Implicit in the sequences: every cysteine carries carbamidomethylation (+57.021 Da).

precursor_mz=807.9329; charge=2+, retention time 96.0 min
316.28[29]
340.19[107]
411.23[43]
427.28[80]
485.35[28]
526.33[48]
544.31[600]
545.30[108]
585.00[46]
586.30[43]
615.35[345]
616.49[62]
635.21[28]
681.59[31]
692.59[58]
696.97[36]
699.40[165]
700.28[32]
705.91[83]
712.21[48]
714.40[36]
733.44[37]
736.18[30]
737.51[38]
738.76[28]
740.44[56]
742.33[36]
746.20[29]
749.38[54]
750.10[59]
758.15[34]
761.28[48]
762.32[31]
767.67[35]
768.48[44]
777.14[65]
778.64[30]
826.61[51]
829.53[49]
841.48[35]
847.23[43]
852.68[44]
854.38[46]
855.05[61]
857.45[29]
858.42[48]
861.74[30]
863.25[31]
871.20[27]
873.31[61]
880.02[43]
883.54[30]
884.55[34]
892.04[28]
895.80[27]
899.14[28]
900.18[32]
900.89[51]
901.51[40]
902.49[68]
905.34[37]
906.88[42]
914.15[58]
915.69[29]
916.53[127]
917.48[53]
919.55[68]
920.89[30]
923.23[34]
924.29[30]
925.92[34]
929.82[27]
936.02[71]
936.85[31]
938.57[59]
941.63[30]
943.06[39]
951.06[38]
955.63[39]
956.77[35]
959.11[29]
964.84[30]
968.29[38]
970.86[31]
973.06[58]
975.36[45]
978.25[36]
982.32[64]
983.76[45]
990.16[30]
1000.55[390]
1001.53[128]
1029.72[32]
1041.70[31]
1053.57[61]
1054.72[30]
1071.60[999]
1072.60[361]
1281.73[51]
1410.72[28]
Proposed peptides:
#1 DVGSKVISDVAPLESV, probability 0.99
Molecular formula: C70H119N17O26 | Monoisotopic mass: 1613.8512 Da | Precursor mass error: +0.0 ppm | Cleavages seen: 8 of 15 | Protein: Small ribosomal subunit protein eS1A (rps101, Q09781) | Taxon: Schizosaccharomyces pombe | Residues whose order the peaks leave open: D1-V6, P12-L13, S15-V16
Marked peaks:
526.33	y5-H2O
544.31	y5
545.30	y5 iso1
586.30	b6
615.35	y6
616.49	y6 iso1
699.40	b7
700.28	b7 iso1
705.91	b14++
714.40	y7
768.48	b8-H2O
829.53	y8
883.54	b9-H2O
884.55	b9-NH3
901.51	b9
916.53	y9
917.48	y9 iso1
1000.55	b10
1001.53	b10 iso1
1053.57	b11-H2O
1054.72	b11-H2O iso1
1071.60	b11
1072.60	b11 iso1
1281.73	b13
1410.72	b14

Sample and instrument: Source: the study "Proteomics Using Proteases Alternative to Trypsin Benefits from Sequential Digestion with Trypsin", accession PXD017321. The specimen is from Schizosaccharomyces pombe OY26. Conditions of this sample: strain: oy26; material: whole cell lysate; extract: in-gel digest with AspN. Protein digestion was performed with Asp-N. Instrument: LTQ Orbitrap Elite, CID. Fragment tolerance: 0.5 m/z.